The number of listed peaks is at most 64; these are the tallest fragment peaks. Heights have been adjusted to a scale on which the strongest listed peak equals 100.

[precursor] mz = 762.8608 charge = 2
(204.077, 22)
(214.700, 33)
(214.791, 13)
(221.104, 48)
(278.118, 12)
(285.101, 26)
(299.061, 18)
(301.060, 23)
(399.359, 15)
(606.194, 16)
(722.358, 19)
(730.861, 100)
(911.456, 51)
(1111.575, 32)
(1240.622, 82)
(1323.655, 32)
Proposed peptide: HM[Oxidation]ESLSQSK[Lactyl]SFR
Confidence: unlikely
Neutral mass: 1523.707 Da
Ion assignments: {"730.861": "precursor-CH4SO++", "1240.622": "y10", "911.456": "y7", "221.104": "b2-CH4SO", "1111.575": "y9", "1323.655": "y11-CH4SO", "285.101": "b2"}

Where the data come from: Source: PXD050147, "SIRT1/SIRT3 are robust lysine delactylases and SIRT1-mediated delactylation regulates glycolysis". The sample was obtained from Homo sapiens. Digestion: trypsin. Fragmentation was carried out by HCD, with Q Exactive HF as the instrument.